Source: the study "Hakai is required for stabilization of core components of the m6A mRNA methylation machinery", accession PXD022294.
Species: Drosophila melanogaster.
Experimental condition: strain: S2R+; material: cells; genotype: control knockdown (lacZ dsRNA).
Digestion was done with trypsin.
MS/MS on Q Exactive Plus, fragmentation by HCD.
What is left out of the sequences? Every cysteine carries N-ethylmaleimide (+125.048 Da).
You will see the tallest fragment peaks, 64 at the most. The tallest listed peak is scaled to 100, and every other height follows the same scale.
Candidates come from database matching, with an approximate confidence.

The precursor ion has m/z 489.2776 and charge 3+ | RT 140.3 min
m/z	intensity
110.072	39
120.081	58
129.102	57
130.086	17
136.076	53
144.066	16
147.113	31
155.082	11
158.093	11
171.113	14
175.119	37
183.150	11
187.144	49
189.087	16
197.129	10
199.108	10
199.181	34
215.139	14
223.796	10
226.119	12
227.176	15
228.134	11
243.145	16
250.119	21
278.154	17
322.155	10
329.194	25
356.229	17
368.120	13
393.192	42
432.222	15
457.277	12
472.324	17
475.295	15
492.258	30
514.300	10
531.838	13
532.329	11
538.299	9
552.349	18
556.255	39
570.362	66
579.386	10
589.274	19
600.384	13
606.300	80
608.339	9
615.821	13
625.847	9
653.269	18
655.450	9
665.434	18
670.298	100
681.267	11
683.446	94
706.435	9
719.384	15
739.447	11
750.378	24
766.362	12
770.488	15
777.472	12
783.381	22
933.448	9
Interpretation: NKLTLLINYAM(+15.99)R
Confidence: confident, 98%
Mods: oxidation on M11
Theoretical neutral mass: 1464.8123 Da
Share of listed intensity explained: 60%
Bond coverage: 10 of 11
Residues the ladder does not order: N1-K2
Fragment assignments:
110.072	39	?
120.081	58	?
129.102	57	?
130.086	17	?
136.076	53	immonium Y
144.066	16	?
147.113	31	?
155.082	11	?
158.093	11	y1-NH3
171.113	14	?
175.119	37	y1
183.150	11	?
187.144	49	int(LT-CO)
189.087	16	?
197.129	10	int(LT-H2O)
199.108	10	?
199.181	34	int(LL-CO)
215.139	14	int(LT)
223.796	10	?
226.119	12	b2-NH3
227.176	15	int(LL)
228.134	11	int(IN)
243.145	16	b2
250.119	21	?
278.154	17	?
322.155	10	y2
329.194	25	y3-CH4SO
356.229	17	b3
368.120	13	?
393.192	42	y3
432.222	15	?
457.277	12	b4
472.324	17	?
475.295	15	?
492.258	30	y4-CH4SO
514.300	10	?
531.838	13	?
532.329	11	?
538.299	9	?
552.349	18	b5-H2O
556.255	39	y4
570.362	66	b5
579.386	10	?
589.274	19	?
600.384	13	?
606.300	80	y5-CH4SO
608.339	9	?
615.821	13	?
625.847	9	?
653.269	18	y5-NH3
655.450	9	a6
665.434	18	b6-H2O
670.298	100	y5
681.267	11	?
683.446	94	b6
706.435	9	?
719.384	15	y6-CH4SO
739.447	11	?
750.378	24	?
766.362	12	y6-NH3
770.488	15	?
777.472	12	?
783.381	22	y6
933.448	9	?